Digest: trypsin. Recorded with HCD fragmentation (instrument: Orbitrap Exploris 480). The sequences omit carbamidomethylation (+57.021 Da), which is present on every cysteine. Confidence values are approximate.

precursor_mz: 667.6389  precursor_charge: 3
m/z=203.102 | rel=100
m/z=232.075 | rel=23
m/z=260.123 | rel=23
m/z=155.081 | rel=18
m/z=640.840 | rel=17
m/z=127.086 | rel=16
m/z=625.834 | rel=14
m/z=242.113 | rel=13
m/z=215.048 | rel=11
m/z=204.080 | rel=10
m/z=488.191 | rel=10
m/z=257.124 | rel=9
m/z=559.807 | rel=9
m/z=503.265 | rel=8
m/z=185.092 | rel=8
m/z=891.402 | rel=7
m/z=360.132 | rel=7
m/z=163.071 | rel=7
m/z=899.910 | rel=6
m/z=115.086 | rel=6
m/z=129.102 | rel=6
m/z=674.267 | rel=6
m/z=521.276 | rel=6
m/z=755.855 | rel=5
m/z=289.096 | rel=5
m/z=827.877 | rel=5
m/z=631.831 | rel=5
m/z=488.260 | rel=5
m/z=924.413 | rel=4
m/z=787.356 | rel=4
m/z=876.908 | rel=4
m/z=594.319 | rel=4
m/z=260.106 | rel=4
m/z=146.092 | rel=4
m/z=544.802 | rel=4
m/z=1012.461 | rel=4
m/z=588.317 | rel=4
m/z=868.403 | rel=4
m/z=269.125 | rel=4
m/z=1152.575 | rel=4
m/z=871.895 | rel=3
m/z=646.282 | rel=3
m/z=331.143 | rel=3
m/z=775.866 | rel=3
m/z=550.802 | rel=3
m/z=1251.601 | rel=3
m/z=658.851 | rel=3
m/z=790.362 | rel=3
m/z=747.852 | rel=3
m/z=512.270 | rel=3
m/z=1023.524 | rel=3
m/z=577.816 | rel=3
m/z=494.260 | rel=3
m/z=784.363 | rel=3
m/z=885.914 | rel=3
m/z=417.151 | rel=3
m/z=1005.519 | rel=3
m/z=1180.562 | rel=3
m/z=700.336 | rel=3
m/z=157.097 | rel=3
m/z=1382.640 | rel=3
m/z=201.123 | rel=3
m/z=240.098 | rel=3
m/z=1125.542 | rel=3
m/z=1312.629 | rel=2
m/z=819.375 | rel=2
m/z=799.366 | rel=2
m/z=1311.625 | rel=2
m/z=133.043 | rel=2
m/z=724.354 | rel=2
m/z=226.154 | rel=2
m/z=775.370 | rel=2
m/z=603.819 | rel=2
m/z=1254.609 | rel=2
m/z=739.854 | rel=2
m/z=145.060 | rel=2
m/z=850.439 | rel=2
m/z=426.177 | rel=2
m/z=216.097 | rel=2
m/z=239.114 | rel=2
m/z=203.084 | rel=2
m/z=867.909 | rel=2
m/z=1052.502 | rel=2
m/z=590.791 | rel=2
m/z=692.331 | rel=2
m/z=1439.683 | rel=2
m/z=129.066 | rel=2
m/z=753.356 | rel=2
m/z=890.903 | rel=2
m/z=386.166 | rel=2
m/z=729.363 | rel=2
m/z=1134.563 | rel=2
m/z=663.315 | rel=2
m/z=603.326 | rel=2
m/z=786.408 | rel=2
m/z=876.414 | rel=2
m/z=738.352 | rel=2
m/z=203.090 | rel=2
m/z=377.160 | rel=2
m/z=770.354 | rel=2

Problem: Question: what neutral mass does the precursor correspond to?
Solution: 1999.895 Da, calculated as (m/z − 1.00728) × 3.

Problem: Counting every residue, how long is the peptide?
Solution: It has 18 residues.

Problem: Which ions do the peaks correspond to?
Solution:
  203.102 y2+ +PS
  260.123 y3+ +G
  232.075 b2+ +AC
  360.132 b3+ +Q
  488.191 b4+ +Q
  674.267 b5+ +W
  787.356 b6+ +L
  924.413 b7+ +H
  1052.502 b8+ +K
  1180.562 b9+ +Q
  590.791 b9++
  1251.601 b10+ +A
  1382.640 b11+ +M
  755.855 b12++ +Q
  799.366 b13++ +S
  827.877 b14++ +G
  899.910 b16++ +SG
  185.092 y2-H2O+
  242.113 y3-H2O+
  386.166 y5-H2O+
  876.414 y16-H2O++
  876.908 y16-NH3++
  790.362 b13-H2O++
  819.375 b14-NH3++
  890.903 b16-H2O++
  891.402 b16-NH3++
  204.080 a2+
  1152.575 a9+
  127.086 internal-GP-CO
  145.060 internal-SG
  155.081 internal-GP
  203.084 internal-AM
  216.097 internal-QS
  257.124 internal-QQ
  260.106 internal-MQ
  289.096 internal-CQ
  331.143 internal-QAM
  417.151 internal-CQQ
  133.043 Imm-C(cam)

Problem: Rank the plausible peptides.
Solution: ACQQWLHKQAMQSGSGPS, 0.99

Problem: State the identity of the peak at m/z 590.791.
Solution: The ion b9++ accounts for m/z 590.791: the first 9 residues (ACQQWLHKQ), charge 2+.

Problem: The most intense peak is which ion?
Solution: The peak at m/z 203.102 is the ion y2+, which here means the last 2 residues (PS), charge 1+.

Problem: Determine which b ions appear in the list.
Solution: b2, b3, b4, b5, b6, b7, b8, b9, b10, b11, b12, b13, b14 and b16.

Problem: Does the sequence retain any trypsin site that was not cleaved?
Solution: 1, C-terminal to K8.